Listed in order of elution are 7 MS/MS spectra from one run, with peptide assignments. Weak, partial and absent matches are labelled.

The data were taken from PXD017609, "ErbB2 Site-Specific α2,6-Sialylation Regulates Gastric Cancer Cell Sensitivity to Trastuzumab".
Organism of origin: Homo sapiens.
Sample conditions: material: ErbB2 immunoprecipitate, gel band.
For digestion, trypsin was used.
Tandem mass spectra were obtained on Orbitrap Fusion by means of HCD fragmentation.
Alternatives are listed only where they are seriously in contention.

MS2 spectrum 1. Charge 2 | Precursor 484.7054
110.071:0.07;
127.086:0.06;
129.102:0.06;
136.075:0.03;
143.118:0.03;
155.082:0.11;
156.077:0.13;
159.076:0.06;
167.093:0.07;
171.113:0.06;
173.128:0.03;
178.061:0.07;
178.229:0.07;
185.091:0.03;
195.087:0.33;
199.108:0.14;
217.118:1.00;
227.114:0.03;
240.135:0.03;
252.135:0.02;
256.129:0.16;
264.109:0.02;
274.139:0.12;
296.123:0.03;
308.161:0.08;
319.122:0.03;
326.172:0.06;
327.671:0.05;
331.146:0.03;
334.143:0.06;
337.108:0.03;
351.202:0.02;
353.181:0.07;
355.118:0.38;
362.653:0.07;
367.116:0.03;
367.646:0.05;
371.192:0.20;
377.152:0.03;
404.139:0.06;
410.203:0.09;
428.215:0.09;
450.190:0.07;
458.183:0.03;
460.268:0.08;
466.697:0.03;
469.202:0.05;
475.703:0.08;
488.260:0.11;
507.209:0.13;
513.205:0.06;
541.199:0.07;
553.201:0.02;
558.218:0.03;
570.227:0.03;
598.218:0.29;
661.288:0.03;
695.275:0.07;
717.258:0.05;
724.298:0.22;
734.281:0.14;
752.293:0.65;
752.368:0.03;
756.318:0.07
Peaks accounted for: 217.118 y2, 274.139 y3, 371.192 y4, 428.215 y5, 195.087 b2, 355.118 b3, 541.199 b4, 598.218 b5, 695.275 b6, 752.293 b7, 199.108 y2-H2O, 256.129 y3-H2O, 353.181 y4-H2O, 410.203 y5-H2O, 756.318 y7-H2O, 337.108 b3-H2O, 734.281 b7-H2O, 367.646 b7-H2O++, 167.093 a2, 513.205 a4, 570.227 a5, 724.298 a7, 475.703 precursor-H2O++, 127.086 int GP-CO, 155.082 int GP, 252.135 int PGP, 404.139 int C(cam)WG, 110.071 Imm-H
Matches:
1. GHC(cam)WGPGPT - firm
Chemical formula: C42H57N13O12S; Residues the ladder does not order: G1-H2, P8-T9

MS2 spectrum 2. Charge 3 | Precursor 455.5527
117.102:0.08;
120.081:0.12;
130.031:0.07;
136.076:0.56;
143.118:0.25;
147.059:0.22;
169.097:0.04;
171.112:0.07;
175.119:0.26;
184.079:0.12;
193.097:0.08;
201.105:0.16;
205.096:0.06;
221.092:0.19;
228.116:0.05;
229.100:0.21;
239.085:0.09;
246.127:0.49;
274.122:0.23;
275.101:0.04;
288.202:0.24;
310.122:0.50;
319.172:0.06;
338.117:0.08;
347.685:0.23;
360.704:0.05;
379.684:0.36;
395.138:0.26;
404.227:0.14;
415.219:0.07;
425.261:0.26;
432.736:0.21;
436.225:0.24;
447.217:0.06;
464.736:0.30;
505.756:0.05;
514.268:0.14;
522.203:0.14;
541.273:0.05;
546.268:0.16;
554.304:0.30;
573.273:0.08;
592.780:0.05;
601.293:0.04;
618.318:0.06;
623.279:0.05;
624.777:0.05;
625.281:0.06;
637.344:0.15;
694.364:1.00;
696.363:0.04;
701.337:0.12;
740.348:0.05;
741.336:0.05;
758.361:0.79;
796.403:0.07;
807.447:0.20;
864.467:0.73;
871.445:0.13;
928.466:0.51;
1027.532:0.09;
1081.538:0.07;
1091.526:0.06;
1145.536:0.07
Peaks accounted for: 175.119 y1, 288.202 y2, 425.261 y3, 554.304 y4, 701.337 y5, 758.361 y6, 379.684 y6++, 871.445 y7, 436.225 y7++, 928.466 y8, 464.736 y8++, 1091.526 y9, 546.268 y9++, 274.122 b2, 637.344 y5-CH4SO, 694.364 y6-CH4SO, 740.348 y6-H2O, 741.336 y6-NH3, 347.685 y6-CH4SO++, 807.447 y7-CH4SO, 404.227 y7-CH4SO++, 864.467 y8-CH4SO, 432.736 y8-CH4SO++, 1027.532 y9-CH4SO, 514.268 y9-CH4SO++, 624.777 y10-NH3++, 246.127 a2, 143.118 int GL-CO, 171.112 int GL, 193.097 int YG-CO, 221.092 int YG, 310.122 int C(pam)Y-CO, 338.117 int C(pam)Y, 395.138 int C(pam)YG, 136.076 Imm-Y, 625.281 y10-NH3++ isotope
Matches:
1. VC(pam)YGLGM(ox)EHLR - fair

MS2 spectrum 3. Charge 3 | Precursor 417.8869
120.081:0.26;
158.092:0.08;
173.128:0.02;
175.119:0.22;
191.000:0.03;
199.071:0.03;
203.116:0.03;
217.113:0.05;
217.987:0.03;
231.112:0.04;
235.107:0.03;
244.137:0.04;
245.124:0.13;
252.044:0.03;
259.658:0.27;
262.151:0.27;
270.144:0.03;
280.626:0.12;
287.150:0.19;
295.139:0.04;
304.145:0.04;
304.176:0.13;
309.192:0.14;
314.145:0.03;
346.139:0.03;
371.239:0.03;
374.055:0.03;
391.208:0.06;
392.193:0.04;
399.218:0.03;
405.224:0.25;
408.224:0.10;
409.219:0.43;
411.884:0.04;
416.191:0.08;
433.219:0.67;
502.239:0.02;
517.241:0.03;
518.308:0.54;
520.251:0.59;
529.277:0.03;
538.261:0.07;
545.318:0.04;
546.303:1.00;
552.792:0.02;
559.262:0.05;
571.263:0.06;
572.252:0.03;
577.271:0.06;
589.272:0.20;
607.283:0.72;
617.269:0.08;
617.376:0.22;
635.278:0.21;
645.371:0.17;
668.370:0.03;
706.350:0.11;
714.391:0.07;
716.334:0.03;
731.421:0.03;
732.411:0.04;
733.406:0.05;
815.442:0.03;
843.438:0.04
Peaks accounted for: 175.119 y1, 262.151 y2, 409.219 y3, 520.251 y4, 607.283 y5, 304.145 y5++, 706.350 y6, 552.792 y9++, 304.176 b2, 433.219 b3, 217.113 b3++, 546.303 b4, 645.371 b5, 843.438 b7, 158.092 y1-NH3, 244.137 y2-H2O, 245.124 y2-NH3, 391.208 y3-H2O, 392.193 y3-NH3, 502.239 y4-H2O, 589.272 y5-H2O, 295.139 y5-H2O++, 287.150 b2-NH3, 416.191 b3-NH3, 529.277 b4-NH3, 714.391 b6-H2O, 405.224 a3, 518.308 a4, 617.376 a5, 815.442 a7, 411.884 precursor-H2O+++, 199.071 int SE(-h2o), 235.107 int FS, 346.139 int SE(-h2o)F, 120.081 Imm-F
Matches:
1. FRELVSE(-h2o)FSR - fair
2. FRELVS(-h2o)EFSR - speculative

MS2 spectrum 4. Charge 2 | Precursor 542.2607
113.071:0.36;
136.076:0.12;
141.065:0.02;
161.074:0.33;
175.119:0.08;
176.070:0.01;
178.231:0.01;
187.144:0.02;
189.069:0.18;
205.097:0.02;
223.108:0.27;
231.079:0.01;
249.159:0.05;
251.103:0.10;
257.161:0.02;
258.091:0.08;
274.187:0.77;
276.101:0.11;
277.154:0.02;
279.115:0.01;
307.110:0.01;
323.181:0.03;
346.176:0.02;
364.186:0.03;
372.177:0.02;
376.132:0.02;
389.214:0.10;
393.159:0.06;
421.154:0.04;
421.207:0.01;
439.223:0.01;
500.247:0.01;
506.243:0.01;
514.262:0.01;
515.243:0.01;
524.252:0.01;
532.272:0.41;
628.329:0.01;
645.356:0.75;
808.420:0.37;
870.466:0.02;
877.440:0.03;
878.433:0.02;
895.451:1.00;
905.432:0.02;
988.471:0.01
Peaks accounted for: 175.119 y1, 274.187 y2, 389.214 y3, 532.272 y4, 645.356 y5, 323.181 y5++, 808.420 y6, 895.451 y7, 189.069 b2, 276.101 b3, 257.161 y2-NH3, 514.262 y4-H2O, 515.243 y4-NH3, 628.329 y5-NH3, 877.440 y7-H2O, 878.433 y7-NH3, 439.223 y7-H2O++, 258.091 b3-H2O, 421.154 b4-H2O, 161.074 a2, 223.108 int SY-CO, 249.159 int YL-CO, 251.103 int SY, 277.154 int YL, 346.176 int SYL-H2O, 364.186 int SYL, 372.177 int LE(me)D, 136.076 Imm-Y
Matches:
1. GMSYLE(me)DVR - good
Chemical formula: C46H74N12O16S; Residues the ladder does not order: G1-M2

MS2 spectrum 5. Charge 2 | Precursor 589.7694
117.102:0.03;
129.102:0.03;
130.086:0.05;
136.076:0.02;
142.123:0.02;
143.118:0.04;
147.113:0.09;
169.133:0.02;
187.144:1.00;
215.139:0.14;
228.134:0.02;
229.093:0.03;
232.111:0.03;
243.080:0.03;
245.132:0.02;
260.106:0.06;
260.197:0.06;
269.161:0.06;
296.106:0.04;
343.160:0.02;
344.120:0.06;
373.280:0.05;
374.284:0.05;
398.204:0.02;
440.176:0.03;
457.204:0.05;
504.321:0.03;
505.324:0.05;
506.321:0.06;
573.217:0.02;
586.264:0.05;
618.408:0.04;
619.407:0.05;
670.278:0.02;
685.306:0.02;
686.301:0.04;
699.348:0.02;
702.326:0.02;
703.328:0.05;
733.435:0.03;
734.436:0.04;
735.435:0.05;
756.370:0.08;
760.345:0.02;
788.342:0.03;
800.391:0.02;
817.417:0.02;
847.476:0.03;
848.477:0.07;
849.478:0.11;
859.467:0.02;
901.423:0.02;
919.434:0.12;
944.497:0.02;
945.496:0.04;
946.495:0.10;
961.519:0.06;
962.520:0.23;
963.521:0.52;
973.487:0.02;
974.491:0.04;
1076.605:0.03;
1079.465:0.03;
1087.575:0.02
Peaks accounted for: 269.161 y2, 398.204 y3, 586.264 y5, 699.348 y6, 756.370 y7, 919.434 y8, 1079.465 y9, 260.106 b2, 901.423 y8-H2O, 232.111 a2, 136.076 Imm-Y
Matches:
1. VC(cam)YGLGMEHL - good
Chemical formula: C51H79N13O15S2; Residues the ladder does not order: G6-M7, H9-L10

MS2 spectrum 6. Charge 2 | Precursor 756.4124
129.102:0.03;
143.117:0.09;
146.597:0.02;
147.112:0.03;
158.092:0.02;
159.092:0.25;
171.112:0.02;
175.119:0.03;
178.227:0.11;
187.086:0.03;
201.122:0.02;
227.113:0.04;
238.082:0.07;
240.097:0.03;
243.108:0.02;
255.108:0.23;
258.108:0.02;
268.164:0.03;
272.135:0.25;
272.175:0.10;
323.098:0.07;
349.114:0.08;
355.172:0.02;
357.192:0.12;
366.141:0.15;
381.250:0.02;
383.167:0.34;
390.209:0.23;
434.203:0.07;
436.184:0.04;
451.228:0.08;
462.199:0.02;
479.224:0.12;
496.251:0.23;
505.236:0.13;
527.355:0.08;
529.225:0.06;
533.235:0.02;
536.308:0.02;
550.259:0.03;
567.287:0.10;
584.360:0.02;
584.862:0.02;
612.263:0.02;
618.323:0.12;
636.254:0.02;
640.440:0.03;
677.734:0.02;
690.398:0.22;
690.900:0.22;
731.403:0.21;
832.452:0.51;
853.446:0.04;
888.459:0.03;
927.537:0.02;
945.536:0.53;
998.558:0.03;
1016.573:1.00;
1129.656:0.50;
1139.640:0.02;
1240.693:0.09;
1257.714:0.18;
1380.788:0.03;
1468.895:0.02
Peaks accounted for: 175.119 y1, 390.209 y3, 505.236 y4, 618.323 y5, 731.403 y6, 832.452 y7, 945.536 y8, 1016.573 y9, 1129.656 y10, 1257.714 y11, 255.108 b2, 383.167 b3, 496.251 b4, 567.287 b5, 158.092 y1-NH3, 272.135 y2-NH3, 998.558 y9-H2O, 1240.693 y11-NH3, 238.082 b2-NH3, 366.141 b3-NH3, 479.224 b4-NH3, 550.259 b5-NH3, 227.113 a2, 355.172 a3, 243.108 int NQ
Matches:
1. (+26)-NNQLALTLIDTNR - fair

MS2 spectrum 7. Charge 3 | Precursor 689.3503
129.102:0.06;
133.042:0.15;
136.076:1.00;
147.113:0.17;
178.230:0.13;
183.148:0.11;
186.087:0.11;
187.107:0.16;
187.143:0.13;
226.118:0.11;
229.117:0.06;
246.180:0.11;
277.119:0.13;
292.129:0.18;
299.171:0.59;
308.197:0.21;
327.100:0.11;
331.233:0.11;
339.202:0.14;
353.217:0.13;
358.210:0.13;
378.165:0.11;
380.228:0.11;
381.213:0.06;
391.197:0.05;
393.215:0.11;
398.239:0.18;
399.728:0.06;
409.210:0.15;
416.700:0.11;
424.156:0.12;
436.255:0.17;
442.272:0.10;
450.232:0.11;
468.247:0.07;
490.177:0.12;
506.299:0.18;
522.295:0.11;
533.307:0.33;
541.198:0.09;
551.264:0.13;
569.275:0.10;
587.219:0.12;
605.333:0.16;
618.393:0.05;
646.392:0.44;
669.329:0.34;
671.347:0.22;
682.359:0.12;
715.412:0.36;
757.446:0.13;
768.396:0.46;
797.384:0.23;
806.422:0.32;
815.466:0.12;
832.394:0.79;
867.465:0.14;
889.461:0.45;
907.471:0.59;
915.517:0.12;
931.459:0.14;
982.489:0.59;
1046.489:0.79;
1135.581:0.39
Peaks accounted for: 147.113 y1, 246.180 y2, 393.215 y3, 506.299 y4, 669.329 y5, 832.394 y6, 416.700 y6++, 931.459 y7, 1046.489 y8, 339.202 b3, 436.255 b4, 533.307 b5, 646.392 b6, 806.422 b7, 907.471 b8, 1135.581 b10, 129.102 y1-H2O, 605.333 y5-CH4SO, 768.396 y6-CH4SO, 867.465 y7-CH4SO, 982.489 y8-CH4SO, 889.461 b8-H2O, 183.148 a2, 618.393 a6, 226.118 int PQ, 229.117 int ID, 308.197 int PPI, 327.100 int YM(diox), 378.165 int DVY, 424.156 int M(diox)IM(ox), 541.198 int DVYM(diox), 569.275 int PPIC(cam)T, 587.219 int YM(diox)IM(ox), 682.359 int PPIC(cam)TI, 133.042 Imm-C(cam), 136.076 Imm-Y
Matches:
1. LPQPPIC(cam)TIDVYM(diox)IM(ox)VK - good
Chemical formula: C92H152N20O27S3; Residues the ladder does not order: L1-Q3